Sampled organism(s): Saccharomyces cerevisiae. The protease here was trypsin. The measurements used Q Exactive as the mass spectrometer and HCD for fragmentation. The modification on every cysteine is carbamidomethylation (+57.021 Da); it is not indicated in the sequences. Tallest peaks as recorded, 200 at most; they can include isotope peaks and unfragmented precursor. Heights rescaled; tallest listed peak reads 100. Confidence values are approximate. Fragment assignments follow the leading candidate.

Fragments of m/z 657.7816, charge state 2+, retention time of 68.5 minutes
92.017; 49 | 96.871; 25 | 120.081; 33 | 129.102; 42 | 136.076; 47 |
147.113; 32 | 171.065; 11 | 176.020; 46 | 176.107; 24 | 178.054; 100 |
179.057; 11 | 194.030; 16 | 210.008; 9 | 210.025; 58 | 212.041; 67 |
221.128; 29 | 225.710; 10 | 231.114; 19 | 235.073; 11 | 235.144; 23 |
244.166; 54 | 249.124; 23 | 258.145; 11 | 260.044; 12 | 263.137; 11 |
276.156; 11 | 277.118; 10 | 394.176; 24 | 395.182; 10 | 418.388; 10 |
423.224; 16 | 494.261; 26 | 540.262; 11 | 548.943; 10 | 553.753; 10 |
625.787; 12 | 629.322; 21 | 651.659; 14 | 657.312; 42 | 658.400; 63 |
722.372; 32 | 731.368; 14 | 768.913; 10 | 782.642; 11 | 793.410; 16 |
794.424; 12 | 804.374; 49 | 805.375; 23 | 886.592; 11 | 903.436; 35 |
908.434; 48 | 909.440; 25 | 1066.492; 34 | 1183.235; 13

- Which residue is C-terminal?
  K (lysine).

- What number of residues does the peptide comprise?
  Peptide length = 12 residues.

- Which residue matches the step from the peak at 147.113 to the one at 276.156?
  Peak-to-peak difference 129.043; matches glutamate (E), residue mass 129.043.

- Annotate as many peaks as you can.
  147.113 is y1 +K, 276.156 is y2 +E, 423.224 is y3 +F, 494.261 is y4 +A, 722.372 is y6 +EV, 793.410 is y7 +A, 908.434 is y8 +D, 129.102 is y1-H2O, 258.145 is y2-H2O, 120.081 is F immonium, 909.440 is y8 iso1

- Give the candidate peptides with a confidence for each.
  GDSM[Oxidation]DAEVAFEK
Est. probability: 0.99

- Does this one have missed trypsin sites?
  None present.

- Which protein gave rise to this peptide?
  Cysteine--tRNA ligase (YNL247W, P53852), residues 200 to 211.

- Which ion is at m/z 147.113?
  The peak at m/z 147.113 is assigned to y1, which represents the last residue (K), charge 1+.

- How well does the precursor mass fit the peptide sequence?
  m/z (calc) = 657.7796; error = +3.1 ppm.